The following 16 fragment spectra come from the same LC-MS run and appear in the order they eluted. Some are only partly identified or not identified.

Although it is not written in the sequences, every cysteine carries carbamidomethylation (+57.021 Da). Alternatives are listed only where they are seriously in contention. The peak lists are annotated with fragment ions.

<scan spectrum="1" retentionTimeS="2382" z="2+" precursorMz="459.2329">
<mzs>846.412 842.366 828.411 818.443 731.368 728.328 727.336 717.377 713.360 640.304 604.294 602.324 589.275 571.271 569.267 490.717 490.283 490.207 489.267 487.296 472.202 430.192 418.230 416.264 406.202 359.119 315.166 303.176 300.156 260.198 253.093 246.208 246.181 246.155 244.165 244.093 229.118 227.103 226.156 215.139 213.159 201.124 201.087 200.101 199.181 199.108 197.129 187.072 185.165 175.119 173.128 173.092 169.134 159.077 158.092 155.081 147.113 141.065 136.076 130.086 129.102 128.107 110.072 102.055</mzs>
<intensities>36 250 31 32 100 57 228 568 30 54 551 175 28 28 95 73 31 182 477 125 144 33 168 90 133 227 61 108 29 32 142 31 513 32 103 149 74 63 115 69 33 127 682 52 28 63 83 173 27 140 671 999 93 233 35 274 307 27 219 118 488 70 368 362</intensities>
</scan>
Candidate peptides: no confident match

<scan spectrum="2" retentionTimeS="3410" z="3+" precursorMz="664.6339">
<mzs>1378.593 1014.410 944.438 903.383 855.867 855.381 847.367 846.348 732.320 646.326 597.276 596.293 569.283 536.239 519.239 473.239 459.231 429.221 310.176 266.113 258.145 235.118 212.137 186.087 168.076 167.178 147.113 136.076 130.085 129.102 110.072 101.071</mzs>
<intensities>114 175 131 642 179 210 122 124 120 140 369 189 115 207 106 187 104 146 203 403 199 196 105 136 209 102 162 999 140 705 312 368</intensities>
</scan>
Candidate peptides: no peptide assigned

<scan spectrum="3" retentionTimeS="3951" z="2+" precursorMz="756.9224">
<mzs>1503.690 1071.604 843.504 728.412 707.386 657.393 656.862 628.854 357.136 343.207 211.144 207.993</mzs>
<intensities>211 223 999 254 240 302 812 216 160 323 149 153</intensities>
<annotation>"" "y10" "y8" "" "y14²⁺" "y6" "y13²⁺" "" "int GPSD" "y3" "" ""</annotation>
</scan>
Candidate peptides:
1. VTGPSDISVSVKPAR - 90%
PTMs: none; Calculated monoisotopic mass: 1511.8308 Da; Error: -0.3 ppm; Bond coverage: 6 of 14

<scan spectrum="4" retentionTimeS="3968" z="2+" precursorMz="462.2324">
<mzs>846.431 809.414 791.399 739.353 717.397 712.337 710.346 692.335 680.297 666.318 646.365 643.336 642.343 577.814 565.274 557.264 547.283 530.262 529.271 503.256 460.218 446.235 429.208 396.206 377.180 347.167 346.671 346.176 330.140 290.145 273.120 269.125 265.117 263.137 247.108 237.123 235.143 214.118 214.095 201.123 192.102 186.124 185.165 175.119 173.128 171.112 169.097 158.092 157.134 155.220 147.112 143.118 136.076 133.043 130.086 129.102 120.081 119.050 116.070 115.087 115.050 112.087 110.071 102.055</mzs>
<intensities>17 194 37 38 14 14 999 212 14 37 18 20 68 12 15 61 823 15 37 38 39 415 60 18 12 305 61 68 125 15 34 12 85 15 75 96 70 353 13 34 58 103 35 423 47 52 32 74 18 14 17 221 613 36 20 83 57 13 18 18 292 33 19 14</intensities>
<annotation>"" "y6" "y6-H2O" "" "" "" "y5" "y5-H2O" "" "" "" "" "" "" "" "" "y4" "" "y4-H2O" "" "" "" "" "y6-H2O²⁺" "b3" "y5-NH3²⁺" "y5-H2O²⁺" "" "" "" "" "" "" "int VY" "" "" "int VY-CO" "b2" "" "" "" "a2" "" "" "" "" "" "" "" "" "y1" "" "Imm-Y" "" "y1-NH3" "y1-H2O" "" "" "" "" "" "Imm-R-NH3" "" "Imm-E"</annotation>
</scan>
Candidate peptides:
1. NVYDREK - 55%
2. something else - 45%

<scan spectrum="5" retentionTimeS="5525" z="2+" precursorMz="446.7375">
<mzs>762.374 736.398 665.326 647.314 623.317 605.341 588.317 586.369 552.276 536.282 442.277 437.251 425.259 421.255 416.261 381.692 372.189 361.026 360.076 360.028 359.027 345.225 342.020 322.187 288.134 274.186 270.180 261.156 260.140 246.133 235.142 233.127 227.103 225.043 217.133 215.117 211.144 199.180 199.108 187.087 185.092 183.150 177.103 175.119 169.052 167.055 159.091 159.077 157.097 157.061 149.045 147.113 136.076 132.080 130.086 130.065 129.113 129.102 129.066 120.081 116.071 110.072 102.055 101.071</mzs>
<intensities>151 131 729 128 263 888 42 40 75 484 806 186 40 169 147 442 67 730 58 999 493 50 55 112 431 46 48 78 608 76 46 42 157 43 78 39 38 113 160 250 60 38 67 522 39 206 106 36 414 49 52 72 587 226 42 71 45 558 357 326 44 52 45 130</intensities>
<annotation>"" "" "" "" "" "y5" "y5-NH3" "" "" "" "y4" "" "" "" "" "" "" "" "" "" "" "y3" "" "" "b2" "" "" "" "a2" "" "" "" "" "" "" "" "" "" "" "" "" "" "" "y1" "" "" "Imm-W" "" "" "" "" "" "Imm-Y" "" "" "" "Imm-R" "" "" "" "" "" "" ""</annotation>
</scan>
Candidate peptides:
1. TWYPLGR - 45%
2. something else - 55%

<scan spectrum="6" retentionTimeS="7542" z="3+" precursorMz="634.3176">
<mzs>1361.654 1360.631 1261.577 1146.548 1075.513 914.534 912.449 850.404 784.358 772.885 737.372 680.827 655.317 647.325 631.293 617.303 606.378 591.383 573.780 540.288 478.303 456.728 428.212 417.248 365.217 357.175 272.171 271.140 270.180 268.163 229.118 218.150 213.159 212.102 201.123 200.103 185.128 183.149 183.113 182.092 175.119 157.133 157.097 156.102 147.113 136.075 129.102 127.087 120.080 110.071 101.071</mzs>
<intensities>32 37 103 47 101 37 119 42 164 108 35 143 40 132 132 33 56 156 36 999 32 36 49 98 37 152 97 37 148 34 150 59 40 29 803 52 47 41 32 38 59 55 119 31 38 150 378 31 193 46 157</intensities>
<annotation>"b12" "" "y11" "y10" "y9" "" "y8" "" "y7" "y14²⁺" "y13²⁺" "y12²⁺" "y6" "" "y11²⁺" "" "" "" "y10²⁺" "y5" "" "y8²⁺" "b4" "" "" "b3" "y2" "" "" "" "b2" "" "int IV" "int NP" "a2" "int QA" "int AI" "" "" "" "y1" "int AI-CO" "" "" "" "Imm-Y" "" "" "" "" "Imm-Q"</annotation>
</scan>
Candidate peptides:
1. DIQAIVDAYKEDPGNPR - 99%
PTMs: none; Calculated monoisotopic mass: 1899.9327 Da; Error: -0.9 ppm; Bond coverage: 13 of 16

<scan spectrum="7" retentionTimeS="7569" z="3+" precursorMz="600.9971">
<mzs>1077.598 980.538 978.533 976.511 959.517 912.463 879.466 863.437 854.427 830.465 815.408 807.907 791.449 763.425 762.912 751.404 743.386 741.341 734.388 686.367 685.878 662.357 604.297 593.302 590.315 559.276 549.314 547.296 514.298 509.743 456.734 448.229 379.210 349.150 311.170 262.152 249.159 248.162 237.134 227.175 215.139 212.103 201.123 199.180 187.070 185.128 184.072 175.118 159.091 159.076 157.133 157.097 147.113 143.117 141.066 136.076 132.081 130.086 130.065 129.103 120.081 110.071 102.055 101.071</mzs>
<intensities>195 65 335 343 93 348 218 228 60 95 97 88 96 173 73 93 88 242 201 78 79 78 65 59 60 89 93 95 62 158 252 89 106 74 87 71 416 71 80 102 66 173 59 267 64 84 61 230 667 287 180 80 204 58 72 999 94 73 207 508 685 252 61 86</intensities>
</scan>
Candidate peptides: none found

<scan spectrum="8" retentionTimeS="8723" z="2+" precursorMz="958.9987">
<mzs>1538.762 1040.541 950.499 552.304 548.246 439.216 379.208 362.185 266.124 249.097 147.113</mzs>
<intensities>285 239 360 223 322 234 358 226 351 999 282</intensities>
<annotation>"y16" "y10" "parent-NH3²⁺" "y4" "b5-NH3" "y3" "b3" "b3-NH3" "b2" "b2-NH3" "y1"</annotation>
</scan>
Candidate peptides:
1. QHLGEAGALAAGAFALYEK - 90%
PTMs: none; Calculated monoisotopic mass: 1915.9792 Da; Error: +1.9 ppm; Bond coverage: 6 of 18

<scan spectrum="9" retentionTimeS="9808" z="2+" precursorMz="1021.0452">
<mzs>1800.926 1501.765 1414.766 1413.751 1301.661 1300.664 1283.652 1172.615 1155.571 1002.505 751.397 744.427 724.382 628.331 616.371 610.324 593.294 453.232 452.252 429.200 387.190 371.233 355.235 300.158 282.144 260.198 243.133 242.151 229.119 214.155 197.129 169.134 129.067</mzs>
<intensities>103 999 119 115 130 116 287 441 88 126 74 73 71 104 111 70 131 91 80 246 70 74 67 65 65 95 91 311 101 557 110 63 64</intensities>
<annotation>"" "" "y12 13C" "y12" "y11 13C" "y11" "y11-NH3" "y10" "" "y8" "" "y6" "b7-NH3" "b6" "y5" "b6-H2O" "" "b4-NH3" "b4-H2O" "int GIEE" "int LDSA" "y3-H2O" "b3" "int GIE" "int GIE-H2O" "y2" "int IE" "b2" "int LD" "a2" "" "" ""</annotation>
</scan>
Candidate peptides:
1. QILDSALQGIEEQNLEIK - 99%
PTMs: none; Calculated monoisotopic mass: 2040.0739 Da; Error: +1.0 ppm; Bond coverage: 9 of 17

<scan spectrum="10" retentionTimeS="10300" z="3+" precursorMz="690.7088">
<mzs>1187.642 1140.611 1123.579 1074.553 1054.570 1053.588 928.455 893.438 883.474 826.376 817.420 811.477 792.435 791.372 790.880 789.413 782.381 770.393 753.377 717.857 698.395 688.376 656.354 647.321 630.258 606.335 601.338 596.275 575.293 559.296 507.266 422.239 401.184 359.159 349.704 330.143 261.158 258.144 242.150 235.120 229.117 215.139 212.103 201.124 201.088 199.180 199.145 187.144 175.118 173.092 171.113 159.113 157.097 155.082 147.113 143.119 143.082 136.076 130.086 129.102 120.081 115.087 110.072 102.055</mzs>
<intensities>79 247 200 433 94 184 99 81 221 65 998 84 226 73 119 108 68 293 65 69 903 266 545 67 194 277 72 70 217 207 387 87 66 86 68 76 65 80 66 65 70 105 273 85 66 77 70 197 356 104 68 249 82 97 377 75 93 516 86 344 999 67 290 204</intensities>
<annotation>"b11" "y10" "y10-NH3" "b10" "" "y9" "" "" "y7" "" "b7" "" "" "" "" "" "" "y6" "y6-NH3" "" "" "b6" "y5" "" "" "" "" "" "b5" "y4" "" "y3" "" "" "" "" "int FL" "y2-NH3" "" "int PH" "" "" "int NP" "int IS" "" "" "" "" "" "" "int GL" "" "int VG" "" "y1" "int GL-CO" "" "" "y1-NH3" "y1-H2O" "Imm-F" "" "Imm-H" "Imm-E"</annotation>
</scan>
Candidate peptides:
1. DRVGFLEISGLLNPHFQK - 99%
PTMs: none; Calculated monoisotopic mass: 2069.1058 Da; Error: -0.6 ppm; Bond coverage: 12 of 17

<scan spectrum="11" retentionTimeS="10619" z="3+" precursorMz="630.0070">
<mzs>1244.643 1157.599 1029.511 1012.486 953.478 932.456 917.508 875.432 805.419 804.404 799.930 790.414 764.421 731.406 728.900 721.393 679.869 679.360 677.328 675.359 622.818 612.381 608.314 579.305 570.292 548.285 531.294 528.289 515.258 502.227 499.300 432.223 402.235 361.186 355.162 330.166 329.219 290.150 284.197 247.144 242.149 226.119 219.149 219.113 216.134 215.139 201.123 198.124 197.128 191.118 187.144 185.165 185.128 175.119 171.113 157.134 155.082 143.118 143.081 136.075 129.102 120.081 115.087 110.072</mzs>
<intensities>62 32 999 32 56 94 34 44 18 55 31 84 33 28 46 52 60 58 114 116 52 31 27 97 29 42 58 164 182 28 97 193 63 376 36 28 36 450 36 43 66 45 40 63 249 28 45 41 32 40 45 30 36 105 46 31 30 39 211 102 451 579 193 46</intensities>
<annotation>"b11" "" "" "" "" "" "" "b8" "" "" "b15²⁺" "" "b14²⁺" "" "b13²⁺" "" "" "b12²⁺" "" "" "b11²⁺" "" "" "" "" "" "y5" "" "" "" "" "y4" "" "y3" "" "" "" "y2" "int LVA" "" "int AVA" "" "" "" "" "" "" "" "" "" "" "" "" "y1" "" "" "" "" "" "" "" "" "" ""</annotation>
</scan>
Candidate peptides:
1. KRDAVAM[Oxidation]SQQLLVAADR - 90%
PTMs: oxidation on M7; Calculated monoisotopic mass: 1886.9996 Da; Error: -0.2 ppm; Bond coverage: 7 of 16

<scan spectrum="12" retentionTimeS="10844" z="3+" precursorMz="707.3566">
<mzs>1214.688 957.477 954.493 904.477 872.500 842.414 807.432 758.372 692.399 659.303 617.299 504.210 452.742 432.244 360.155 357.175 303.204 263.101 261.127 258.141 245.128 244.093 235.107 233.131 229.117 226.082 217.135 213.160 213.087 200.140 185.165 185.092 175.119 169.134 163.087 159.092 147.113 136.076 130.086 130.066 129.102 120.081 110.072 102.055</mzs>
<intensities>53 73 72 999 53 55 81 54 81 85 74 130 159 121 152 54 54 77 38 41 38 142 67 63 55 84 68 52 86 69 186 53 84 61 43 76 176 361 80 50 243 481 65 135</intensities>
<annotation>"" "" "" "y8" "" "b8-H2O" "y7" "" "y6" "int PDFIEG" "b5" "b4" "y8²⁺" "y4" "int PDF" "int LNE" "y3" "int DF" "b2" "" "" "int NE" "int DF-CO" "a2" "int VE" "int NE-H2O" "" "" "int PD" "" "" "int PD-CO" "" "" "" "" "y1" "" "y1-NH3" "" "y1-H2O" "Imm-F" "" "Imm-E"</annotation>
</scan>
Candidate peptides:
1. M[Oxidation]LNEIGSVENIPDFIEGVK - 99%
PTMs: oxidation on M1; Calculated monoisotopic mass: 2119.0507 Da; Error: -1.3 ppm; Bond coverage: 9 of 18

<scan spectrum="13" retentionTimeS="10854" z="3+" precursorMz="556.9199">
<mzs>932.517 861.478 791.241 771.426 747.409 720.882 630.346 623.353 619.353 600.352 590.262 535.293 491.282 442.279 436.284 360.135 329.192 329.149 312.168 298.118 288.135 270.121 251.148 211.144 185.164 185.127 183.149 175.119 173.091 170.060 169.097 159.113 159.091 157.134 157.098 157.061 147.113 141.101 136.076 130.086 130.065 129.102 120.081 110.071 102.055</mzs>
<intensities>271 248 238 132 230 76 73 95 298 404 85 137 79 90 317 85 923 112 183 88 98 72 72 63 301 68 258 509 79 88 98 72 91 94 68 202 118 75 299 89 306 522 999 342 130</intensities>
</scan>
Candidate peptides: none found

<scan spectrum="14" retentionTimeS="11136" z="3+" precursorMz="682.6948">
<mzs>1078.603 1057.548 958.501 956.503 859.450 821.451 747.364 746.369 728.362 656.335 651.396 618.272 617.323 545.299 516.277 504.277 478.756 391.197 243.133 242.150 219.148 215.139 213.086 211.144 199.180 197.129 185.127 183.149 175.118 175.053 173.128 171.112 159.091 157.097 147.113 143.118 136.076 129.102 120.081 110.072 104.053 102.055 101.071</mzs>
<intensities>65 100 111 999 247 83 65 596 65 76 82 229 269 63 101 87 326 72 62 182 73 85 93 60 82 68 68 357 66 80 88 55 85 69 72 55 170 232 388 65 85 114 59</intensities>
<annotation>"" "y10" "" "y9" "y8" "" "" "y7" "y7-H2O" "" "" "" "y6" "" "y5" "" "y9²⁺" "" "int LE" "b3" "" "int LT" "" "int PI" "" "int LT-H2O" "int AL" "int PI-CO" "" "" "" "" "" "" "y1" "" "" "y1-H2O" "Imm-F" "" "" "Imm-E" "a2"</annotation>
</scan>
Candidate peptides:
1. GALETFVSALTPIETSQGPK - 90%
PTMs: none; Calculated monoisotopic mass: 2045.0681 Da; Error: -2.7 ppm; Bond coverage: 8 of 19

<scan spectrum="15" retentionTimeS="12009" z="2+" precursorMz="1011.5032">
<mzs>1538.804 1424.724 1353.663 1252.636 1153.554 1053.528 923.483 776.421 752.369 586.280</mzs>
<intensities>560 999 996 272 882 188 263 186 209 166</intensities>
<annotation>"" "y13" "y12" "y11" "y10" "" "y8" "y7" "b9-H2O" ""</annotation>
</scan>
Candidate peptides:
1. DGPGGTLATVTEFMVNGSLR - 90%
PTMs: none; Calculated monoisotopic mass: 2020.9888 Da; Error: +1.5 ppm; Bond coverage: 6 of 19

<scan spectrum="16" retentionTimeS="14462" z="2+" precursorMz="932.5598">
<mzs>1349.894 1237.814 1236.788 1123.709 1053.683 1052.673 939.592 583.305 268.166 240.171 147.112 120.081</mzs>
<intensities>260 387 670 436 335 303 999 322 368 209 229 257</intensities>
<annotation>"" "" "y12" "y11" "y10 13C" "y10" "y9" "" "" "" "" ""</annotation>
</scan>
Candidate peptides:
1. SCPGIILALPIIGITLGR - 65%
2. SCPGIILALPILGITIGR - 25%

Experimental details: Digestion enzyme: trypsin. Spectrometer: Q Exactive.